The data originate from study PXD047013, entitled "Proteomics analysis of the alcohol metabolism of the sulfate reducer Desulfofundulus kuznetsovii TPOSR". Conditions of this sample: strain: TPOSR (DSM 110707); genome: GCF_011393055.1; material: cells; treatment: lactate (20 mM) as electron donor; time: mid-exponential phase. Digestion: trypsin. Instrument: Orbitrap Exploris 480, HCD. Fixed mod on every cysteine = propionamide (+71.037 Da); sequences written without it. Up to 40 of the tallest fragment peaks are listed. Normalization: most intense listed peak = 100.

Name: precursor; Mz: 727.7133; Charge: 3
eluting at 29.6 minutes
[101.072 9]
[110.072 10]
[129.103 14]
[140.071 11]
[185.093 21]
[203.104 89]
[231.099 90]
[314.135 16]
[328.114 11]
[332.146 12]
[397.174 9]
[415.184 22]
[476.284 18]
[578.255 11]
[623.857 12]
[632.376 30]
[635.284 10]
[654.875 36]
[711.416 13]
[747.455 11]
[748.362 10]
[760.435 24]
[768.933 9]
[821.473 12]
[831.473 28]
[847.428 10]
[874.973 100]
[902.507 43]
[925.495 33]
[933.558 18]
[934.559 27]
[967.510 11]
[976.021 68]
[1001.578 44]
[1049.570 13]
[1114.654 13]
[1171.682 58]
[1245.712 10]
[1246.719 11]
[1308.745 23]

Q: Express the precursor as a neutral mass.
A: 2180.118 Da = 3 × (m/z − 1.00728).

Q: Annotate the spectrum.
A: y_4+ 476.28; y_6+ 632.38; y_7+ 760.44; y_8+ 831.47; y_9+ 902.51; y_10+ 1001.58; y_11+ 1114.65; y_12+ 1171.68; y_13+ 1308.75; y_13++ 654.88; y_14++ 711.42; y_15++ 768.93; y_17++ 874.97; y_18++ 925.50; y_19++ 976.02; b_2+ 231.10; b_3+ 332.15; y_19-NH3++ 967.51; b_3-H2O+ 314.14; b_4-H2O+ 415.18; a_2+ 203.10; int. PDD 328.11; int. PDDIHG 635.28; Q immonium 101.07; H immonium 110.07

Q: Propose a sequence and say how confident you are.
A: TETTPDDIHGIVAAQGVLTSR
Assignment confidence: near certain, 99%

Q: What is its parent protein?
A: Pyruvate, phosphate dikinase (GFC01_02845, A0A6N7INL0, Desulfofundulus thermobenzoicus), residues 427 to 447; the same sequence is also encoded elsewhere (other genes: 1).

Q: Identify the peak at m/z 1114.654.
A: The identity of the m/z 1114.654 peak is y_11+: the last 11 residues (IVAAQGVLTSR), charge 1+.

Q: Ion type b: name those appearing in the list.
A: b2 and b3.